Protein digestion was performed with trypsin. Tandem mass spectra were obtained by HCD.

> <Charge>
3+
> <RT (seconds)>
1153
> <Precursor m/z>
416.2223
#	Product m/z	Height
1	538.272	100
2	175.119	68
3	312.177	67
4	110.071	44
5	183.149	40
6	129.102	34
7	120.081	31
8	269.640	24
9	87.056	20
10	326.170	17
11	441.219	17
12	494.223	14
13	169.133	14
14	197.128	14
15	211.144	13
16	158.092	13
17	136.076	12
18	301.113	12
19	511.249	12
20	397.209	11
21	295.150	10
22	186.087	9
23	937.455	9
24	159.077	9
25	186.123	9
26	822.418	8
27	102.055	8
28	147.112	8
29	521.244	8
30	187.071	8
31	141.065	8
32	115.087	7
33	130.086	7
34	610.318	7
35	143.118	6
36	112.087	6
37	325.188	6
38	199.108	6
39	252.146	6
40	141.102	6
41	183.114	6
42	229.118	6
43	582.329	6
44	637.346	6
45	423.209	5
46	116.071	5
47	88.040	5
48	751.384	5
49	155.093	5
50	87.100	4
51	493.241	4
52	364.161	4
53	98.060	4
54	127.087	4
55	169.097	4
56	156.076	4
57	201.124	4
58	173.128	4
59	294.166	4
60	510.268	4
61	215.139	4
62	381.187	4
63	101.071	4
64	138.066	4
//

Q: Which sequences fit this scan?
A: VPLN[Deamidated]ANVPEHR
Reliability: confident

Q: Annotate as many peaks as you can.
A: 538.272 y4 | 175.119 y1 | 312.177 y2 | 110.071 Imm-H | 183.149 internal PL-CO | 269.640 y4++ | 87.056 Imm-N | 326.170 internal PLN[Deamidated] | 441.219 y3 | 169.133 a2 | 197.128 b2 | 211.144 internal PL | 158.092 y1-NH3 | 301.113 internal N[Deamidated]AN | 511.249 internal PLN[Deamidated]AN | 397.209 internal PLN[Deamidated]A | 295.150 y2-NH3 | 186.087 internal AN | 937.455 y8 | 159.077 internal N[Deamidated]A-CO | 822.418 y7 | 102.055 Imm-E | 521.244 y4-NH3 | 187.071 internal N[Deamidated]A | 610.318 b6 | 112.087 Imm-R-NH3 | 229.118 internal LN[Deamidated] | 637.346 y5 | 423.209 y3-H2O | 751.384 y6 | 364.161 internal PEH | 201.124 internal LN[Deamidated]-CO | 294.166 y2-H2O

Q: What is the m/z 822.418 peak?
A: mz=822.418; ion=y7; description=the last 7 residues (ANVPEHR), charge 1+

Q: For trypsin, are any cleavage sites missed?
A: The peptide contains none.

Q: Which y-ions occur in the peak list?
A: y1, y2, y3, y4, y5, y6, y7 and y8.

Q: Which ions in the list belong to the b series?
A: b2 and b6.